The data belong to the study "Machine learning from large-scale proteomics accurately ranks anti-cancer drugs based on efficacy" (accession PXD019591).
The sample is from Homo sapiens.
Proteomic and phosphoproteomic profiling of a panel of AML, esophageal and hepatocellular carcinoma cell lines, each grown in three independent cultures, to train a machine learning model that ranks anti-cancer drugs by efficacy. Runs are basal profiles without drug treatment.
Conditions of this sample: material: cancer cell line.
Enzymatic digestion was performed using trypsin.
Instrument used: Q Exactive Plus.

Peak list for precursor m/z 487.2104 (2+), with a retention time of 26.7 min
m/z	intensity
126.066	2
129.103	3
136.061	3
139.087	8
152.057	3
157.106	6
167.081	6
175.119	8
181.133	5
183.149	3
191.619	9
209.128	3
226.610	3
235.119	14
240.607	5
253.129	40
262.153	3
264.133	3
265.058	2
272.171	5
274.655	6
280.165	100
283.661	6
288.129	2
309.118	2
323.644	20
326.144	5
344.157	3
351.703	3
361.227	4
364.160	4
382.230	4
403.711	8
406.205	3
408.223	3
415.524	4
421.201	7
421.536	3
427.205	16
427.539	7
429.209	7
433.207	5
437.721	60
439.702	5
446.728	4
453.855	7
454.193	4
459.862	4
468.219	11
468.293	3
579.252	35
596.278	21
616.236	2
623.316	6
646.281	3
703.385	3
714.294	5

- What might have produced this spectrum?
  S[Phospho]PLQSQPH
Confidence: 0.99

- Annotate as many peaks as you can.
  167.081 = b2-H3PO4 | 235.119 = y2-H2O | 253.129 = y2 | 265.058 = b2 | 280.165 = b3-H3PO4 | 326.144 = QSQ-H2O internal | 344.157 = QSQ internal | 364.160 = y3-NH3 | 403.711 = y7^2 | 408.223 = b4-H3PO4 | 468.219 = y4 | 579.252 = y5-NH3 | 596.278 = y5 | 623.316 = b6-H3PO4

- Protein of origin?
  Ena/VASP-like protein (EVL, Q9UI08), residues 354 to 361.

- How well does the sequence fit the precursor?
  The error is -0.4 ppm, given a calculated m/z of 487.2106.

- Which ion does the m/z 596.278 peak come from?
  The m/z 596.278 peak is y5, meaning the last 5 residues (QSQPH), charge 1+.